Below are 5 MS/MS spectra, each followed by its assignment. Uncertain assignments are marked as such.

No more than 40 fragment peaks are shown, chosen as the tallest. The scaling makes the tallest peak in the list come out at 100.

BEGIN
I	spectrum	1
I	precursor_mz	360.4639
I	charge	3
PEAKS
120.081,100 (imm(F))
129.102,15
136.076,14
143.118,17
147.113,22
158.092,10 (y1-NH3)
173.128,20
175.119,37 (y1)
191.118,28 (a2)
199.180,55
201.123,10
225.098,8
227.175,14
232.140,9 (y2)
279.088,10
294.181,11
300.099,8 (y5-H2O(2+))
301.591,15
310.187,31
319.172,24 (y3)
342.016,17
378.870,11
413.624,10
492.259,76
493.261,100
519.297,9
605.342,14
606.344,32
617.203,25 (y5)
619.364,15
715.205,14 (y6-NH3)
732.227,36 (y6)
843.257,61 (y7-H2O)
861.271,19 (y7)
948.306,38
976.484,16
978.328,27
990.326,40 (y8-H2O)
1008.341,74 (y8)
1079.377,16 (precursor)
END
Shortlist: {"AFEDEMSGR with a calcium ion in place of two protons (+37.947 Da); the site is not settled": "90%"}
Protein: Spectrin beta chain, non-erythrocytic 1 (SPTBN1, Q01082)
Protein positions: 682-690
Organism: Homo sapiens

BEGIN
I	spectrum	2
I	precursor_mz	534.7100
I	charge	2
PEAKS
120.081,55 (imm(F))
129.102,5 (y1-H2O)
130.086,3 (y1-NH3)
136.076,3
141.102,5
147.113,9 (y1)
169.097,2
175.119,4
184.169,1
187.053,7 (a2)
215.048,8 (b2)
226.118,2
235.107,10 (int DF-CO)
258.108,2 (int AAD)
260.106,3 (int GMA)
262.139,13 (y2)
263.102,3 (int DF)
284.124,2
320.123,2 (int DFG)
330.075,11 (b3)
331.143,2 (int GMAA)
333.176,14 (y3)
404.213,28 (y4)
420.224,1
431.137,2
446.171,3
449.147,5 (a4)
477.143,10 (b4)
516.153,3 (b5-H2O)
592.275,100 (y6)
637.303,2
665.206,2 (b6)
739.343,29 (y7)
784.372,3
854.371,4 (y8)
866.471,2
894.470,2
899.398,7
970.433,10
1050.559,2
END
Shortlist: {"C(pyrocam)ADFGMAADK": "75%"}

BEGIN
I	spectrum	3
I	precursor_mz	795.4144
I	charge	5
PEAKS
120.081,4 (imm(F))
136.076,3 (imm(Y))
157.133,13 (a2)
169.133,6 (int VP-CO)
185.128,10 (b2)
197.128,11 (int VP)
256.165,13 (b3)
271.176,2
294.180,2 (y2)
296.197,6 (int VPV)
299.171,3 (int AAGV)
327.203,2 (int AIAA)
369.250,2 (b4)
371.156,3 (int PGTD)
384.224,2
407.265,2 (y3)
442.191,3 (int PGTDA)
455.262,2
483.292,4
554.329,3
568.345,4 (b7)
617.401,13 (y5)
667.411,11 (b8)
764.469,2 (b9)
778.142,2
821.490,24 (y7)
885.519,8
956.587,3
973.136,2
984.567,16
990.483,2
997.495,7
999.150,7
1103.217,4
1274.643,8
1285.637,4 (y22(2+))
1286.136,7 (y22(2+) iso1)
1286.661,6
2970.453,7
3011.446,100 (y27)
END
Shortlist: {"AIAIAAGVPVVPGTDAPITSLHEAHEFSNTYGFPIIFK plus a sodium ion in place of a proton (+21.982 Da), site not determined": "40%"}

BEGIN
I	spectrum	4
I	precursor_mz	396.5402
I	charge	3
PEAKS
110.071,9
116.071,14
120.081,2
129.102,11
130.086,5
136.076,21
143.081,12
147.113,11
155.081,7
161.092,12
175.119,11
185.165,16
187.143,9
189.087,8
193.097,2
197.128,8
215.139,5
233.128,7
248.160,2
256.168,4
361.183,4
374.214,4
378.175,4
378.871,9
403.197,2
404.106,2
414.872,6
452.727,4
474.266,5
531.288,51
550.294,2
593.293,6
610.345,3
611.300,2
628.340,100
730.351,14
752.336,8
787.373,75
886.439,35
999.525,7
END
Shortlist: no reliable match

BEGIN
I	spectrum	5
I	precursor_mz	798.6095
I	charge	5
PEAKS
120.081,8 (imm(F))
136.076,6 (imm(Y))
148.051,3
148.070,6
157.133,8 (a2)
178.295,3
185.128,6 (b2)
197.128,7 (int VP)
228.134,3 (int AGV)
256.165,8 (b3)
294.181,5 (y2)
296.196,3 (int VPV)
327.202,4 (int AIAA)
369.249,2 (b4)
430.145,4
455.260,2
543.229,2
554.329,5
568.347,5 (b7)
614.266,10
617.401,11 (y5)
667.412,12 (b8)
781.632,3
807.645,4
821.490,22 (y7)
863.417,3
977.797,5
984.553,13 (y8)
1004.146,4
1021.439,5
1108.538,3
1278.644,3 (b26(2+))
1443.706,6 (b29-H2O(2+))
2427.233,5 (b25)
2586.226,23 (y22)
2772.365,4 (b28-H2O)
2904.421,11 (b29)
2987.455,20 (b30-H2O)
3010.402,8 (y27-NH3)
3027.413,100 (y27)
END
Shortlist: {"AIAIAAGVPVVPGTDAPITSLHEAHEFSNTYGFPIIFK with a calcium ion in place of two protons (+37.947 Da); the site is not settled": "40%"}

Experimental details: Taxon: Homo sapiens. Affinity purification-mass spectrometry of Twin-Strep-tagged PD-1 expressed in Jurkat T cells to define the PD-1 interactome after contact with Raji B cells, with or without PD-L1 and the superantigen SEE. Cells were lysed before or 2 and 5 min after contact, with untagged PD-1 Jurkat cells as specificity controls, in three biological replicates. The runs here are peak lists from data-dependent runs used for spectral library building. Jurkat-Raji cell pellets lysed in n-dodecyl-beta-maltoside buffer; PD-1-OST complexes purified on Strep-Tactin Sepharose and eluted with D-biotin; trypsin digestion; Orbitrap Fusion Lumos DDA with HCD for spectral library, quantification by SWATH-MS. The peptides come from proteins digested with trypsin. MS instrument: Orbitrap Fusion Lumos. Charge deconvolution was applied to those fragments whose charge was readable.